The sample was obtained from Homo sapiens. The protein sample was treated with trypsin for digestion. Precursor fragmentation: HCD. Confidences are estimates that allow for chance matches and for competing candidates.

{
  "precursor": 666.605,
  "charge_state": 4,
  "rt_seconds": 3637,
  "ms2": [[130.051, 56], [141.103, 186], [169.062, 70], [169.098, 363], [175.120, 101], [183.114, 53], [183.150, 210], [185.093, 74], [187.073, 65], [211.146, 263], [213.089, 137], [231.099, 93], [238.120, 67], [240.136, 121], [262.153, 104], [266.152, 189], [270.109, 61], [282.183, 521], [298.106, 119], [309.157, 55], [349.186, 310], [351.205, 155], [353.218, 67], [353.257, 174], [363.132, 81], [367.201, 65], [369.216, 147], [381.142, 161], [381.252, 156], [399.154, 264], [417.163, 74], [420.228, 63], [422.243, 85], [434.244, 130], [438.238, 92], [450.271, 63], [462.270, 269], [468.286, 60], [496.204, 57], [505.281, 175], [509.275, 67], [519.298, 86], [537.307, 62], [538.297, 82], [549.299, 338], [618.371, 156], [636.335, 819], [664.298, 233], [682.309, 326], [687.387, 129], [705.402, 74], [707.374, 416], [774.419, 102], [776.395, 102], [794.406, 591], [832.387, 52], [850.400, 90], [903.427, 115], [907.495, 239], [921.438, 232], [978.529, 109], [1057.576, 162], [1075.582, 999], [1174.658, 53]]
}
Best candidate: EGETPPAPAALSSPLAVPALSASSLSSR
Chance of being right: 99%
Alternative assignments: n/a
PTMs: none | Calculated mass: 2662.3814 Da | Share of listed intensity explained: 83% | Protein match: Zinc finger protein 692 (ZNF692, Q9BU19) | Residues the ladder does not order: E1-G2, E3-T4, P5-A7, P8-A9, L11-A16
Marked peaks:
  175.120 y1
  262.153 y2
  349.186 y3
  462.270 y4
  549.299 y5
  636.335 y6
  707.374 y7
  794.406 y8
  907.495 y9
  978.529 y10
  1075.582 y11
  538.297 y11^2+
  1174.658 y12
  187.073 b2
  417.163 b4
  682.309 b7
  850.400 b9
  921.438 b10
  266.152 y5-H2O^2+
  776.395 y8-H2O
  1057.576 y11-H2O
  169.062 b2-H2O
  298.106 b3-H2O
  399.154 b4-H2O
  496.204 b5-H2O
  664.298 b7-H2O
  832.387 b9-H2O
  903.427 b10-H2O
  141.103 internal PA-CO
  169.098 internal PA
  183.150 internal PL-CO
  185.093 internal SP
  211.146 internal PL
  213.089 internal ET-H2O
  231.099 internal ET
  240.136 internal APA
  282.183 internal PLA
  353.218 internal PAAL
  367.201 internal TPPA
  369.216 internal SPLA
  381.252 internal PLAV
  434.244 internal PPAPA
  505.281 internal PPAPAA